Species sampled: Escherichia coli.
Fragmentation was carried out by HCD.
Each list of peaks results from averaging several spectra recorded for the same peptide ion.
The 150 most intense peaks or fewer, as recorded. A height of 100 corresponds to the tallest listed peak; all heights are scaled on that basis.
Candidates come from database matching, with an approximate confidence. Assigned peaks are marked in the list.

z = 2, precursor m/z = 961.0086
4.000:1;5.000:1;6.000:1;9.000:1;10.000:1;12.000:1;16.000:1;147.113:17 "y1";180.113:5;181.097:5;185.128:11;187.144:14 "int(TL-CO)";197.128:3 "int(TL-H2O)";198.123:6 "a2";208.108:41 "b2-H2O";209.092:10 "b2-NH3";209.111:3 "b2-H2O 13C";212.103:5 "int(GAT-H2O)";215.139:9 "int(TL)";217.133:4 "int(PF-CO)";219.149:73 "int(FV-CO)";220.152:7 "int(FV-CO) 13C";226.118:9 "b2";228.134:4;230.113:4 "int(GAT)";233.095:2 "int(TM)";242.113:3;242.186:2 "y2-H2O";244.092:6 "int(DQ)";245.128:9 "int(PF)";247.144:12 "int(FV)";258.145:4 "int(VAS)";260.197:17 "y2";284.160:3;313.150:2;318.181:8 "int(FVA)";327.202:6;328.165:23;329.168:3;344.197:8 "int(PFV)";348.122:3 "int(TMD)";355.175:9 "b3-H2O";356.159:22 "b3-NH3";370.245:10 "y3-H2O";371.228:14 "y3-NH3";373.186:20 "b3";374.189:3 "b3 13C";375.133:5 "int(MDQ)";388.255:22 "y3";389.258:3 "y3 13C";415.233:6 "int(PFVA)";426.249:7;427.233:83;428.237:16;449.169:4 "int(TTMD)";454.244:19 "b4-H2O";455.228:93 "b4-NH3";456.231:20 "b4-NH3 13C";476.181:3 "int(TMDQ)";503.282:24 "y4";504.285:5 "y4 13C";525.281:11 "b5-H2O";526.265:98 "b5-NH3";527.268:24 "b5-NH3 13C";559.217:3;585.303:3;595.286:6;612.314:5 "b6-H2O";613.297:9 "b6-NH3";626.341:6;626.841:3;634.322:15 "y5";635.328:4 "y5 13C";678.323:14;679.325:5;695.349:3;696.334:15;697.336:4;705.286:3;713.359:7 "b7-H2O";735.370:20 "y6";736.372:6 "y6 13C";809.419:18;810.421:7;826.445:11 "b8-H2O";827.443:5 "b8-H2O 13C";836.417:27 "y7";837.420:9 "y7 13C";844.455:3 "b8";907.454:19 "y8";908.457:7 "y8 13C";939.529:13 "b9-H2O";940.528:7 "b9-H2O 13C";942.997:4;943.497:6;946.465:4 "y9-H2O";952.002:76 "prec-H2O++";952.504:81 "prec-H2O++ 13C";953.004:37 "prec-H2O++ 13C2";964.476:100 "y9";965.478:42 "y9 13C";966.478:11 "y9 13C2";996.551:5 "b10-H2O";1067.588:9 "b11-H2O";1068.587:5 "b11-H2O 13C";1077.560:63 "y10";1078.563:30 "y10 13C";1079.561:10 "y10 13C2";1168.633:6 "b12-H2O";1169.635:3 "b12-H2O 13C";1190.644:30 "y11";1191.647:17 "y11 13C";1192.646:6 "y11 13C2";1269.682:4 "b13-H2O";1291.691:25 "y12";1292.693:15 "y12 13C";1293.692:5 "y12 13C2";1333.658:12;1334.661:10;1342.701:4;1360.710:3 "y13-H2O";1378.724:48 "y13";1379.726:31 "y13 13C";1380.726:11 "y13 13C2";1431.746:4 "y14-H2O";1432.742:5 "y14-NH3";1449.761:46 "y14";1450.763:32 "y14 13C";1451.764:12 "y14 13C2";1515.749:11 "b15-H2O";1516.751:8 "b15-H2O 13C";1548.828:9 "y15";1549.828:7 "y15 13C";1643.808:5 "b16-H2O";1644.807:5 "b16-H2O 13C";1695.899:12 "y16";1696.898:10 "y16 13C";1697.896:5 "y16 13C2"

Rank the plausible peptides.
#1 QPFVASTLLGATTMDQLK	secure, 99%

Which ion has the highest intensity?
What appears at m/z 964.476 is y9, namely the last 9 residues (GATTMDQLK), charge 1+.

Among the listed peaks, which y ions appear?
y1, y2, y3, y4, y5, y6, y7, y8, y9, y10, y11, y12, y13, y14, y15 and y16.

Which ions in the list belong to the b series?
b2, b3 and b8.